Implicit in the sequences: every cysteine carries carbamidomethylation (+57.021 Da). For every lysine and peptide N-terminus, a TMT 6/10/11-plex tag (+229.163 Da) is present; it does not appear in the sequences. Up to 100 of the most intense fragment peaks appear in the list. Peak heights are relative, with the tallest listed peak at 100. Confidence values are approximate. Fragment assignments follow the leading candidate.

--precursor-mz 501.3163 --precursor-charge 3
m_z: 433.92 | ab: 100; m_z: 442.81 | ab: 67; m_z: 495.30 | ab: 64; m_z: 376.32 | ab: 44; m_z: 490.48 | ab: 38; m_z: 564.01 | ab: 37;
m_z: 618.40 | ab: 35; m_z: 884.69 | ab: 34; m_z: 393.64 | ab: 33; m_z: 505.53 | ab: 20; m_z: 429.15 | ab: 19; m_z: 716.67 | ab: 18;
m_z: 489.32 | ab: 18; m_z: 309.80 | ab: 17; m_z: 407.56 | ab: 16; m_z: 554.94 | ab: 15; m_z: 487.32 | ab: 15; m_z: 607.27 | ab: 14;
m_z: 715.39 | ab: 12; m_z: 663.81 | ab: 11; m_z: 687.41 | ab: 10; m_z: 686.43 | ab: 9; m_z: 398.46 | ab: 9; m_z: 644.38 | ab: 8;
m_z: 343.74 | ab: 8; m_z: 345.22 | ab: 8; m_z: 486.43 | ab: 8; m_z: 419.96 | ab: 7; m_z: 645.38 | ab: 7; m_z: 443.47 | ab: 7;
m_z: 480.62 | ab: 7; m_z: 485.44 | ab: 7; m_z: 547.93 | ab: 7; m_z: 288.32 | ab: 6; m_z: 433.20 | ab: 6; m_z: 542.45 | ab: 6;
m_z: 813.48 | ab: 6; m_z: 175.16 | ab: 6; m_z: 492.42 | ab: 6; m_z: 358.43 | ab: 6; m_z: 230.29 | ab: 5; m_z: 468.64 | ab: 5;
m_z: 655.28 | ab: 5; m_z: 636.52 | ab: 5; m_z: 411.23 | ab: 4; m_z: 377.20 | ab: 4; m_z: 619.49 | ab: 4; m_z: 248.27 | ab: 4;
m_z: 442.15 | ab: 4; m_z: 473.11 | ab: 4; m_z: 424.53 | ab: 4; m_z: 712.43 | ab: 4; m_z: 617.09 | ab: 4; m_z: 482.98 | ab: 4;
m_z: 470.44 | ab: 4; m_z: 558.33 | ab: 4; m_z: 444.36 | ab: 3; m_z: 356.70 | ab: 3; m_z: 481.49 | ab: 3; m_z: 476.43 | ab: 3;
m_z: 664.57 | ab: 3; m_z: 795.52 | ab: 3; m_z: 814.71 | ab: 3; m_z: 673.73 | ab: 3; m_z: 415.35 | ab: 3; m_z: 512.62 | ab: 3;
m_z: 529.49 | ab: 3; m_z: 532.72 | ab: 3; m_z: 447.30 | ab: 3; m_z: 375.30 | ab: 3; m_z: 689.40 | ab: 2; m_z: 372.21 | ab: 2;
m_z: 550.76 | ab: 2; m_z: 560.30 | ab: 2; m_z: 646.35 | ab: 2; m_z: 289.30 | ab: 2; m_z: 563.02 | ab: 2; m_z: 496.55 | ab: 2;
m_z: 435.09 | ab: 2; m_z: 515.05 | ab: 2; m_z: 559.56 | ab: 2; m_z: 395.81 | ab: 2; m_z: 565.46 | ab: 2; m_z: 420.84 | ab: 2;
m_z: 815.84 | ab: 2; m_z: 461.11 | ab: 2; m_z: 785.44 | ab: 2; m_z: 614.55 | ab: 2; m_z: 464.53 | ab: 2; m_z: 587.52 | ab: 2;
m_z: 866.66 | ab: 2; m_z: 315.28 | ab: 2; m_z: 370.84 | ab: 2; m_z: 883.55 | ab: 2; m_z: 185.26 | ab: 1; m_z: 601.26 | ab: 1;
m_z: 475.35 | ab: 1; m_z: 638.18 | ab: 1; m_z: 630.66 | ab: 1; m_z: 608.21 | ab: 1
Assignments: 433.92 b7-H2O++ | 442.81 b7++ | 495.30 parent-H2O+++ | 376.32 y1 | 490.48 b8-H2O++ | 564.01 b9++ | 618.40 y3 | 884.69 b7 | 505.53 y2 | 309.80 y3++ | 407.56 b6++ | 554.94 b9-H2O++ | 487.32 y2-H2O | 398.46 b6-H2O++ | 345.22 y4++ | 542.45 b3 | 813.48 b6 | 377.20 y1 13C | 619.49 y3 13C | 712.43 b5
Proposed sequence: IAQLGTAIEK
Assignment confidence: high, 99%
Other candidates: nothing close
Chemical formula: C62[13C]8H122N14[15N]2O19; Monoisotopic mass: 1500.9281 Da; Mass error: -0.7 ppm; Bonds covered: 6 of 9; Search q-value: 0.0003; Source protein: Nitroreductase family protein (PAPYR_8717, A0ABQ8UFL9); Residues: 112-121

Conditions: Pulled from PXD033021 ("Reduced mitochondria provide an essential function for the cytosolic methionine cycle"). The specimen is from Paratrimastix pyriformis. The sample: material: cells; tmt channels: differential centrifugation subcellular fractions (LOPIT). The digestion used trypsin. These are CID spectra acquired on Orbitrap Fusion. Fragment tolerance: 0.5 m/z.